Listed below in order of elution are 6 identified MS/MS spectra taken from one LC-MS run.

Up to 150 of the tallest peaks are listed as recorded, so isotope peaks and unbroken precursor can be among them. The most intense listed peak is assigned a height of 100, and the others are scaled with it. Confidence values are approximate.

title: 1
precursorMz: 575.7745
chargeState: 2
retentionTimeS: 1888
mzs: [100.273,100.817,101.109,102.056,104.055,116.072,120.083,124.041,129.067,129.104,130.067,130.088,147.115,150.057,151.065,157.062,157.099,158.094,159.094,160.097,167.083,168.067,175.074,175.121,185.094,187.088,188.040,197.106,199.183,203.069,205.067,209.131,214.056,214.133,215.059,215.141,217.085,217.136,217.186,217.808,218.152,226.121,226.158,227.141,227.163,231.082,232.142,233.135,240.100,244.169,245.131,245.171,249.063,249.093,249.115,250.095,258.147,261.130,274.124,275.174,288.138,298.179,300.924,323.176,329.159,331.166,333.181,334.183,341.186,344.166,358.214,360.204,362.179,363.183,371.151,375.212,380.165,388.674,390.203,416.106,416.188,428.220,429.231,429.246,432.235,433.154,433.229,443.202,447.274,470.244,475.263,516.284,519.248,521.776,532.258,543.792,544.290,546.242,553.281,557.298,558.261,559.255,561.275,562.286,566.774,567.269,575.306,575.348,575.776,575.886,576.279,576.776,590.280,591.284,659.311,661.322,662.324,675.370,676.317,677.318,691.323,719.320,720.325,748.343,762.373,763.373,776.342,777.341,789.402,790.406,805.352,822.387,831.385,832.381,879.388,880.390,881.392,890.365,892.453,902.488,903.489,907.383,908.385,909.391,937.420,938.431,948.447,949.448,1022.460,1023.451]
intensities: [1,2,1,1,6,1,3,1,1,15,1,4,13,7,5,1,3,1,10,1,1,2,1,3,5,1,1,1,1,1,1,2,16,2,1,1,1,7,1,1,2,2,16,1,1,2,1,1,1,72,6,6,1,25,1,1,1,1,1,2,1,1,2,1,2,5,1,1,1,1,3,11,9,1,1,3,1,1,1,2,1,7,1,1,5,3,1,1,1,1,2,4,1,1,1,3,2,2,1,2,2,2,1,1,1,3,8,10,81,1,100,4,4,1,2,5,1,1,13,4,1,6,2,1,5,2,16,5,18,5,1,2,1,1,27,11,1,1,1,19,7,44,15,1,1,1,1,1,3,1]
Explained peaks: imm(K) at 101.11, imm(E) at 102.06, imm(M) at 104.06, imm(F) at 120.08, y1-H2O at 129.10, y1-NH3 at 130.09, y1 at 147.12, b2-NH3 at 197.11, b2 at 214.13, y2-H2O at 226.16, y2-NH3 at 227.14, y2-H2O 13C at 227.16, y2 at 244.17, y2 13C at 245.17, b3 at 329.16, y3 at 375.21, b7-NH3++ at 380.17, b7++ at 388.67, y4 at 432.24, b4 at 443.20, y5 at 561.28, precursor-H2O++ at 566.77, precursor-NH3++ at 567.27, precursor++ at 575.78, precursor++ 13C at 576.28, precursor++ 13C2 at 576.78, b5 at 590.28, b5 13C at 591.28, y6-NH3 at 691.32, b6 at 719.32, b6 13C at 720.33, a7 at 748.34, b7 at 776.34, b7 13C at 777.34, y7 at 822.39, a8 at 879.39, a8 13C at 880.39, a8 13C2 at 881.39, b8-NH3 at 890.37, b8 at 907.38, b8 13C at 908.39, b8 13C2 at 909.39, y8 at 937.42, y8 13C at 938.43
Call: GRDNFEGMPK [0.99]

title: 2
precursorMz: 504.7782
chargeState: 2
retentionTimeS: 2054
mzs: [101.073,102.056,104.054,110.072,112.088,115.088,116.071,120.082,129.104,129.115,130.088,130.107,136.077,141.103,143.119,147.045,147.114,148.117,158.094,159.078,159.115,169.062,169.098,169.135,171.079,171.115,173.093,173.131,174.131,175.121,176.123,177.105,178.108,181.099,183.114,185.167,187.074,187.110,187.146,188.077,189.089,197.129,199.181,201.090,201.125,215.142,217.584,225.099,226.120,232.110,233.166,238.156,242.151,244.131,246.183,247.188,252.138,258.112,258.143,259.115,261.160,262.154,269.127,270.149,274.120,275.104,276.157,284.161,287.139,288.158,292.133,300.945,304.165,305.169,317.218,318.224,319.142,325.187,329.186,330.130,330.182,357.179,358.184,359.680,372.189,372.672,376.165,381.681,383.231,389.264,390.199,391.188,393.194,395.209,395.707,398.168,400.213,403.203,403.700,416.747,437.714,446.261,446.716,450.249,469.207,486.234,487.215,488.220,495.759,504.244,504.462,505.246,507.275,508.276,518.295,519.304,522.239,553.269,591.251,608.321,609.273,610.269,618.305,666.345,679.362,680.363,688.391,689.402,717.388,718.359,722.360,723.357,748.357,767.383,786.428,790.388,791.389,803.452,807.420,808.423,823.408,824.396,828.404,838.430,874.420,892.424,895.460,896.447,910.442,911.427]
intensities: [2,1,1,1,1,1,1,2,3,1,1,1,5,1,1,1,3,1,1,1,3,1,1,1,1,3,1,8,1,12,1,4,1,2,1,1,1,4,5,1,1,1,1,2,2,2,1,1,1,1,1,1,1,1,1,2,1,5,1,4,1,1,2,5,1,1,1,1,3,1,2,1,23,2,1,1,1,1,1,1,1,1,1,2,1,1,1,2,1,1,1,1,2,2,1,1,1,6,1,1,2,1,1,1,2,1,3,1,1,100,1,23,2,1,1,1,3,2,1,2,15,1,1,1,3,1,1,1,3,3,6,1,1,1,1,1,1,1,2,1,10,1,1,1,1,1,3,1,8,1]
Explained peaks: imm(E) at 102.06, y1-H2O at 129.10, y1-NH3 at 130.09, y1-H2O 13C at 130.11, imm(Y) at 136.08, a2 at 143.12, y1 at 147.11, y1 13C at 148.12, b2 at 171.12, b3 at 242.15, y2-NH3 at 244.13, y2 at 261.16, b4-H2O at 325.19, y3-H2O at 372.19, y3 at 390.20, precursor-H2O++ at 495.76, y4 at 553.27, y5 at 666.35, y6 at 767.38, y7 at 838.43, y8 at 895.46
Call: IGATIYENK [0.90]
Probably mixed in: VSTLSEMSR, charge 2, m/z 505.26; its peaks: y1 at 175.12, b2 at 187.11, y2 at 262.15, b3 at 288.16, y3 at 393.19, y4 at 522.24, y5 at 609.27, y6 at 722.36, b7 at 748.36, y7 at 823.41, y8 at 910.44

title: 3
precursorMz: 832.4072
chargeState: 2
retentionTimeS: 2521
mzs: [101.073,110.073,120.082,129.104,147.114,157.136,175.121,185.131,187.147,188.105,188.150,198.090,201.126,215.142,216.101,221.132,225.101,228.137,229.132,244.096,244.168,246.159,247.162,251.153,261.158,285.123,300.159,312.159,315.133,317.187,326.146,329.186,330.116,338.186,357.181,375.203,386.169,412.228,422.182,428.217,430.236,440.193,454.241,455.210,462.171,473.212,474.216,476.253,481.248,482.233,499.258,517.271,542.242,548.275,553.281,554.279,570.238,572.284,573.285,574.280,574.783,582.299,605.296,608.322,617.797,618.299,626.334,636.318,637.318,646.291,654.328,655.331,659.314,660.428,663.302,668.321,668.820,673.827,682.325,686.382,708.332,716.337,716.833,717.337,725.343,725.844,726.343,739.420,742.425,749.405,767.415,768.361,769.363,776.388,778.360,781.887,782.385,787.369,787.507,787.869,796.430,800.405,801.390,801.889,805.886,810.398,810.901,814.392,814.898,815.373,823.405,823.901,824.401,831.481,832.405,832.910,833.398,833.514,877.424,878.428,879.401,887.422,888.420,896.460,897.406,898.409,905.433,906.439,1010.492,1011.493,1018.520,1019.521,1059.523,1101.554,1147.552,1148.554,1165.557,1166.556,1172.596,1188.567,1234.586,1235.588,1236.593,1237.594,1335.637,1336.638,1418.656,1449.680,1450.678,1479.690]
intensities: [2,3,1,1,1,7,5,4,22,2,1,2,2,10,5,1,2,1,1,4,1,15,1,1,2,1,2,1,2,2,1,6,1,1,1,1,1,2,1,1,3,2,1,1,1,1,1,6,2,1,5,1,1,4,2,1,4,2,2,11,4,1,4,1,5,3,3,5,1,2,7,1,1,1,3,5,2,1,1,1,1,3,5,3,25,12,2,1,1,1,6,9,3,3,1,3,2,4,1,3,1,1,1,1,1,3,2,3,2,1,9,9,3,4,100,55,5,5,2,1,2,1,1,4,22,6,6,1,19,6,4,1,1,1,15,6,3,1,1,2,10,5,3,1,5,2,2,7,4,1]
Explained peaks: imm(Q) at 101.07, y1-H2O at 129.10, y1 at 147.11, a2 at 157.14, b2 at 185.13, y2 at 261.16, b3 at 300.16, b4 at 428.22, b5-H2O at 481.25, b5-NH3 at 482.23, b5 at 499.26, y5 at 548.28, y10-H2O++ at 574.28, y10-H2O++ 13C at 574.78, b6-CH4SO at 582.30, a6 at 618.30, b6 at 646.29, y6 at 663.30, y12-H2O++ at 673.83, y7 at 776.39, precursor-CH4SO++ at 800.41, precursor-H2O++ at 823.41, precursor-H2O++ 13C at 823.90, precursor-H2O++ 13C2 at 824.40, precursor++ at 832.41, precursor++ 13C at 832.91, y8-H2O at 887.42, b8 at 888.42, y8 at 905.43, y8 13C at 906.44, y9 at 1018.52, y9 13C at 1019.52, y10-CH4SO at 1101.55, y10-H2O at 1147.55, y10-H2O 13C at 1148.55, y10 at 1165.56, y10 13C at 1166.56, y11-CH4SO at 1172.60, y13 at 1479.69
Call: AIDQAM[Oxidation]IELDGTENK [0.99]

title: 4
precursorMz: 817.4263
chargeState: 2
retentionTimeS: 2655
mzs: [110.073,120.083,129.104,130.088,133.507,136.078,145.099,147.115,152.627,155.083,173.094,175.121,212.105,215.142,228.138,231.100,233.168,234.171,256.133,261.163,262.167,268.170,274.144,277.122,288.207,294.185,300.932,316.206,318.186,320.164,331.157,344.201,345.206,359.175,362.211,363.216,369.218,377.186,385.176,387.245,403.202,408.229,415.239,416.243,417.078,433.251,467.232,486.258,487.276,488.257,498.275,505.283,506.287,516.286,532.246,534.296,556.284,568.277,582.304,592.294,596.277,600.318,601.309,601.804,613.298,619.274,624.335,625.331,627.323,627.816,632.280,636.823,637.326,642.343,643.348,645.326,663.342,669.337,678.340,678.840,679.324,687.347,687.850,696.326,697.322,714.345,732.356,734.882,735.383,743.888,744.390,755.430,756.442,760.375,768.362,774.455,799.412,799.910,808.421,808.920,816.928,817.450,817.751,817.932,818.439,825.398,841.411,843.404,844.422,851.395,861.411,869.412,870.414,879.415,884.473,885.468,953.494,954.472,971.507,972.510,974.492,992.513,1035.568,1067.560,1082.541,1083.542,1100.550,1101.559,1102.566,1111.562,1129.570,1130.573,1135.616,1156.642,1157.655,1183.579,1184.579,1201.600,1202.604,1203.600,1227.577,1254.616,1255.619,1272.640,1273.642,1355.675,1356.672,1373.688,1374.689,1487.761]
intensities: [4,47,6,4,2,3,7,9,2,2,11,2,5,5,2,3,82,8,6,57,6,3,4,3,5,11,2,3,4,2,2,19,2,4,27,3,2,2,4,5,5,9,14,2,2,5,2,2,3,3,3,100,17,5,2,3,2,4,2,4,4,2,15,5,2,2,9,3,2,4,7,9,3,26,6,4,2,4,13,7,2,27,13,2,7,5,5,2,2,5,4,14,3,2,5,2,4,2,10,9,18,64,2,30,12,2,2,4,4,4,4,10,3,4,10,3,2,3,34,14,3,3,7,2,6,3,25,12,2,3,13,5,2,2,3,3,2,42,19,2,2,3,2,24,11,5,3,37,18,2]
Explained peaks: imm(H) at 110.07, imm(F) at 120.08, y1-H2O at 129.10, y1-NH3 at 130.09, int. TA-CO at 145.10, y1 at 147.12, int. TA-H2O at 155.08, int. TA at 173.09, int. PN at 212.11, int. LT at 215.14, int. TE at 231.10, a2 at 233.17, a2 13C at 234.17, int. TAT-H2O at 256.13, b2 at 261.16, b2 13C at 262.17, int. TAT at 274.14, y2 at 294.19, b3-H2O at 344.20, b3-H2O 13C at 345.21, int. PNF at 359.18, b3 at 362.21, b3 13C at 363.22, y3 at 408.23, b4-H2O at 415.24, b4-H2O 13C at 416.24, b4 at 433.25, int. SEIH at 467.23, y8++ at 486.26, y4-H2O at 487.28, y4-NH3 at 488.26, y4 at 505.28, y4 13C at 506.29, b5-H2O at 516.29, b5 at 534.30, b10-H2O++ at 556.28, y10-H2O++ at 592.29, y10++ at 601.31, y11-H2O++ at 627.82, y11++ at 636.82, y11++ 13C at 637.33, y5 at 642.34, y5 13C at 643.35, b6-H2O at 645.33, b6 at 663.34, y12-H2O++ at 678.34, y12-H2O++ 13C at 678.84, y12++ at 687.35, y12++ 13C at 687.85, y13-H2O++ at 734.88, y13-H2O++ 13C at 735.38, y13++ at 743.89, y13++ 13C at 744.39, y6 at 755.43, precursor-H2O++ at 808.42, precursor-H2O++ 13C at 808.92, b8-H2O at 861.41, b8 at 879.42, y7 at 884.47, y8-H2O at 953.49, y8-NH3 at 954.47, y8 at 971.51, y8 13C at 972.51, b9-H2O at 974.49, b9 at 992.51, y9-H2O at 1082.54, y9-H2O 13C at 1083.54, y9 at 1100.55, y9 13C at 1101.56, y9 13C2 at 1102.57, b10-H2O at 1111.56, b10 at 1129.57, b10 13C at 1130.57, y10-H2O at 1183.58, y10-H2O 13C at 1184.58, y10 at 1201.60, y10 13C at 1202.60, y10 13C2 at 1203.60, y11-H2O at 1254.62, y11-H2O 13C at 1255.62, y11 at 1272.64, y11 13C at 1273.64, y12-H2O at 1355.68, y12-H2O 13C at 1356.67, y12 at 1373.69, y12 13C at 1374.69
Call: FLTATESEIHPNFK [0.99]

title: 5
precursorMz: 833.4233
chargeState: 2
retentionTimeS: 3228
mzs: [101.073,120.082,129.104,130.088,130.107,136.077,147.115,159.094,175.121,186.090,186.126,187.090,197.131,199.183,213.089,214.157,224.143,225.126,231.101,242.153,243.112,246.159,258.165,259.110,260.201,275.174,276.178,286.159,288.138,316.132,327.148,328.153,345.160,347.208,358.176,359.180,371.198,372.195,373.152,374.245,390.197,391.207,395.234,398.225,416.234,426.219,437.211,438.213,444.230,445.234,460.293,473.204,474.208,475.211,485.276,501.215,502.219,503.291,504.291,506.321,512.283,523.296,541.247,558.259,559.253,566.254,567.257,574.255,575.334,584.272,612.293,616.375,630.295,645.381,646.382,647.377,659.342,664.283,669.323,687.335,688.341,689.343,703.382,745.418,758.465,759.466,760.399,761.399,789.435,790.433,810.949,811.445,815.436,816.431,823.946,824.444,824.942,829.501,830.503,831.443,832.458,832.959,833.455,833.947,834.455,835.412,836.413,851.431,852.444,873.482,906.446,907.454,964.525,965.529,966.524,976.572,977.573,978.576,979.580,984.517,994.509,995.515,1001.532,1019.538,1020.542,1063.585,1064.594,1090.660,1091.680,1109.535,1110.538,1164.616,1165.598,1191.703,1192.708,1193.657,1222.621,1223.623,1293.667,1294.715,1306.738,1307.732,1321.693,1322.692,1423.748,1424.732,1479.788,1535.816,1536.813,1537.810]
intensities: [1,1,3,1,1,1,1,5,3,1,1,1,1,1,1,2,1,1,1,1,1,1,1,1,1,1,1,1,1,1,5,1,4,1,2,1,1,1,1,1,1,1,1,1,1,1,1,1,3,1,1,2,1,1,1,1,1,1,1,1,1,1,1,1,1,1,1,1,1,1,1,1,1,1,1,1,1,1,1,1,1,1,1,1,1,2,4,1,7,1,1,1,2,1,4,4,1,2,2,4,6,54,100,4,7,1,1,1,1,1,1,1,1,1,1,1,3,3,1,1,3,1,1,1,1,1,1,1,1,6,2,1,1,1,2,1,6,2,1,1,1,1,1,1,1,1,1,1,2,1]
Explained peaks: imm(Q) at 101.07, imm(Y) at 136.08, imm(W) at 159.09, y1 at 175.12, y2 at 246.16, b3-H2O at 327.15, b3-H2O 13C at 328.15, b3 at 345.16, y3 at 347.21, y7-NH3++ at 372.20, a4 at 416.23, b4-H2O at 426.22, b4 at 444.23, b4 13C at 445.23, y4 at 460.29, y6 at 703.38, y7 at 760.40, y7 13C at 761.40, y8 at 831.44, b7 at 835.41, b7 13C at 836.41, b8 at 906.45, b8 13C at 907.45, y9 at 994.51, y9 13C at 995.52, y10 at 1109.54, y10 13C at 1110.54, y11 at 1222.62, y11 13C at 1223.62, y12 at 1321.69, y12 13C at 1322.69
Call: GTWVIDYAGQDLTAR [0.99]

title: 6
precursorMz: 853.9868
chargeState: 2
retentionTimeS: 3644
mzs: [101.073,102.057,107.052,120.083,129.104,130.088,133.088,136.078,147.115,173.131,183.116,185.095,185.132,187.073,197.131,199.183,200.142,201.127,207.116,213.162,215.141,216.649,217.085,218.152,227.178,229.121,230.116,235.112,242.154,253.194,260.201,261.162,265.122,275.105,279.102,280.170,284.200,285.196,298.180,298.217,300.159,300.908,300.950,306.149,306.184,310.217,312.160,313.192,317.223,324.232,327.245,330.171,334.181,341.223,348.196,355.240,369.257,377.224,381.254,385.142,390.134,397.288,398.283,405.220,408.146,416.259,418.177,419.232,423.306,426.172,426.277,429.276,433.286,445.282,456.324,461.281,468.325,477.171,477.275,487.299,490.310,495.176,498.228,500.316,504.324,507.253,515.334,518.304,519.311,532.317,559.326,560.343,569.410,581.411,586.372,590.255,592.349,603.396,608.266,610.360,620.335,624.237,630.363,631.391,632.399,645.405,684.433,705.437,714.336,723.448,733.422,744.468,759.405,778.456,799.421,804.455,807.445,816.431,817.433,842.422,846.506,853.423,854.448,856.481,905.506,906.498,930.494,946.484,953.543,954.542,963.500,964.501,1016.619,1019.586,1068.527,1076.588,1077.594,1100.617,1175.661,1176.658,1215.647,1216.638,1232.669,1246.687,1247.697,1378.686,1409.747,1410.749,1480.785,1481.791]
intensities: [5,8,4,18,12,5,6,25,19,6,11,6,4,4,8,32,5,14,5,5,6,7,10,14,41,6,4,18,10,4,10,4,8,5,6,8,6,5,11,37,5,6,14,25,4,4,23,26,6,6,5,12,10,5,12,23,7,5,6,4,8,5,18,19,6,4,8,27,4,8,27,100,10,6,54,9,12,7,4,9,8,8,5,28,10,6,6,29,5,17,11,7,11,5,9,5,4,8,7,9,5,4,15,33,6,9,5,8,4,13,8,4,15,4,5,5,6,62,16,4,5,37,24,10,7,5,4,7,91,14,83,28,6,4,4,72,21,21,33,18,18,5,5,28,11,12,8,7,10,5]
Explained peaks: imm(Q) at 101.07, imm(E) at 102.06, imm(F) at 120.08, y1-H2O at 129.10, y1-NH3 at 130.09, imm(Y) at 136.08, y1 at 147.12, a2 at 199.18, y2-H2O at 200.14, y2-NH3 at 201.13, y2 at 218.15, b2 at 227.18, int. AVI at 284.20, b3 at 298.22, int. AYA at 306.15, y3 at 317.22, int. YAV at 334.18, int. LAY at 348.20, int. AYAV at 405.22, int. LAYA at 419.23, a4 at 433.29, y4 at 445.28, b4 at 461.28, a5 at 504.32, b5 at 532.32, y5 at 559.33, a6 at 603.40, y6 at 630.36, b6 at 631.39, b6 13C at 632.40, b7 at 744.47, y7 at 759.41, y8 at 816.43, y8 13C at 817.43, y9-NH3 at 946.48, y9 at 963.50, y9 13C at 964.50, y10 at 1076.59, y10 13C at 1077.59, y11 at 1175.66, y11 13C at 1176.66, y12 at 1246.69, y12 13C at 1247.70, y13 at 1409.75, y13 13C at 1410.75, y14 at 1480.79, y14 13C at 1481.79
Call: LLAYAVIFGEANQVAK [0.99]

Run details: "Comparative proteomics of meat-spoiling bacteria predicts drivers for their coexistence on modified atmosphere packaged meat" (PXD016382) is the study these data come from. Sample conditions: material: bacterial cells; medium: meat simulation medium; time: exponential growth phase. Proteins were cut into peptides with trypsin. MS instrument: Q Exactive HF-X | fragmentation: HCD.